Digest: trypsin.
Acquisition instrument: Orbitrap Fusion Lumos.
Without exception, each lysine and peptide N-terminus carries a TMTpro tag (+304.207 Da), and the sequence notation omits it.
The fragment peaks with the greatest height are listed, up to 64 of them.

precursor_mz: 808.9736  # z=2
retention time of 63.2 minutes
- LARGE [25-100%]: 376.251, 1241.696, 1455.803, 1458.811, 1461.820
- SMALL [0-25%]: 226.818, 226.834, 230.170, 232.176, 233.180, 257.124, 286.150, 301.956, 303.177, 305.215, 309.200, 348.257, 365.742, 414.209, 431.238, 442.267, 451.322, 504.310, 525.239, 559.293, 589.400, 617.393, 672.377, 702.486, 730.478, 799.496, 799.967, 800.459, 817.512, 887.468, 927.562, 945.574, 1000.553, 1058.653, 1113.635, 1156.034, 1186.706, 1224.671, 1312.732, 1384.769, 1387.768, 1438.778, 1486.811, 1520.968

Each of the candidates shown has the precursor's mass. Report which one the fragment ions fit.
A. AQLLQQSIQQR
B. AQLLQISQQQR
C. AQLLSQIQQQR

Answer: C
The number of matched b and y ions is 11 for A, 13 for B and 16 for C.

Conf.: secure
Labelled peaks:
257.124,int. QQ
286.150,y2-NH3
303.177,y2
305.215,intact tag
348.257,a1
376.251,b1
414.209,y3-NH3
431.238,y3
442.267,int. QLLS
504.310,b2
559.293,y4
589.400,a3
617.393,b3
672.377,y5
702.486,a4
730.478,b4
799.496,b5-H2O
799.967,p-H2O^2
800.459,p-NH3^2
817.512,b5
887.468,y7
927.562,b6-H2O
945.574,b6
1000.553,y8
1058.653,b7
1113.635,y9
1186.706,b8
1224.671,y10-NH3
1241.696,y10